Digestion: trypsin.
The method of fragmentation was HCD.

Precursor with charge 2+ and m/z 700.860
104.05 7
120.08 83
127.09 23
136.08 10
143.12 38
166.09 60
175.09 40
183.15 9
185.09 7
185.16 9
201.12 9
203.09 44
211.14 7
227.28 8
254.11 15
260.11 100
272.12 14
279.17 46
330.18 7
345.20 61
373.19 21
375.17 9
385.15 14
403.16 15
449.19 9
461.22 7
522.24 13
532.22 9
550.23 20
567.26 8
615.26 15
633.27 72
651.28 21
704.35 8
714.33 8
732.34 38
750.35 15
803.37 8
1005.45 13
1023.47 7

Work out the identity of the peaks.
104.05 (immonium M), 120.08 (immonium F), 166.09 (y(1)), 175.09 (a(2)), 183.15 (internal IP-CO), 185.09 (internal PS), 201.12 (internal TV), 203.09 (b(2)), 211.14 (internal IP), 254.11 (internal PSS-H2O), 260.11 (b(3)), 272.12 (internal PSS), 279.17 (y(2)), 345.20 (a(4)), 373.19 (b(4)), 403.16 (internal PSSM), 550.23 (internal PSSMF), 651.28 (internal PSSMFT), 1005.45 (b(10)-H2O), 1023.47 (b(10))

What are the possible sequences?
AMGIPSSMFTVIF [0.90]